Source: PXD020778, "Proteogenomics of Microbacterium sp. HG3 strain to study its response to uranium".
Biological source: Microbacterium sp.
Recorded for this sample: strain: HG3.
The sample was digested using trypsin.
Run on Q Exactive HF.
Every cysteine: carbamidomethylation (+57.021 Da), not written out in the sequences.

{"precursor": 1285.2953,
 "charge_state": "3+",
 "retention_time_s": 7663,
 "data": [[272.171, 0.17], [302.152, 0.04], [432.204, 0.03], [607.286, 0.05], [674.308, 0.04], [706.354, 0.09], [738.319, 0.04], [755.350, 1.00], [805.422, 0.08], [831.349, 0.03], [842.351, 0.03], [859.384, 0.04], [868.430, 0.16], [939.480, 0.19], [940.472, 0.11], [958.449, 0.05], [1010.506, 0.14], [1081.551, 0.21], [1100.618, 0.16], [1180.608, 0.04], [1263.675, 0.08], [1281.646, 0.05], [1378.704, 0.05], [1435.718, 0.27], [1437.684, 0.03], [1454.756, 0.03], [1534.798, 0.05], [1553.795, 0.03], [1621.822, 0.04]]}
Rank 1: GMLLDADDPDTHGVGSFFQNAIVTATVAAALPPECPR
Assignment confidence: fairly confident
Modifications: only the fixed ones; Error: +4.9 ppm; Share of listed intensity explained: 74%; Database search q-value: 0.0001; Residues the ladder does not order: G1-L3, L4-D8, P9-A25, P32-E34, P36-R37
Labelled peaks: y2 = 272.17 | y3 = 432.20 | y6 = 755.35 | y7 = 868.43 | y8 = 939.48 | y9 = 1010.51 | y10 = 1081.55 | y11 = 1180.61 | y12 = 1281.65 | b3 = 302.15 | b8 = 831.35 | y6-NH3 = 738.32 | y14-H2O = 1435.72 | y15-H2O = 1534.80 | int(PDTHGV) = 607.29